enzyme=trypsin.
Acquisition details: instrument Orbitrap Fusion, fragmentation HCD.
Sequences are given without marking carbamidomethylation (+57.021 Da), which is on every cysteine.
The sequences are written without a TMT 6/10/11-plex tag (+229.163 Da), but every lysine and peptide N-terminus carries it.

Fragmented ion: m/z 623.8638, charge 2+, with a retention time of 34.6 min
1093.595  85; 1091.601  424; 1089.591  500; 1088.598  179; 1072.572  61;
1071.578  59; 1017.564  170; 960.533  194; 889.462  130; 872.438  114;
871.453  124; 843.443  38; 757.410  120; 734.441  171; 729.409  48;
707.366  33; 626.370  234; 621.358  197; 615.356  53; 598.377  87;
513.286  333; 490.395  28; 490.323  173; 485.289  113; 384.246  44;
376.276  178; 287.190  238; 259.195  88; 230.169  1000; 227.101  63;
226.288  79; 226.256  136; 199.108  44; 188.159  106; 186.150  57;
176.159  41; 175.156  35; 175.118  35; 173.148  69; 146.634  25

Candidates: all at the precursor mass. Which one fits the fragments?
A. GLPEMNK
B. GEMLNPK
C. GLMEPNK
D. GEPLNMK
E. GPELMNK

Choose E, GPELMNK.

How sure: very strong, 99%
Identified fragments:
y1	376.28
y2	490.32
y3	621.36
y4	734.44
y6	960.53
b1	287.19
b2	384.25
b3	513.29
b4	626.37
b5	757.41
b6	871.45
a1	259.20
a3	485.29
a4	598.38
precursor-NH3 2+	615.36
intact tag	230.17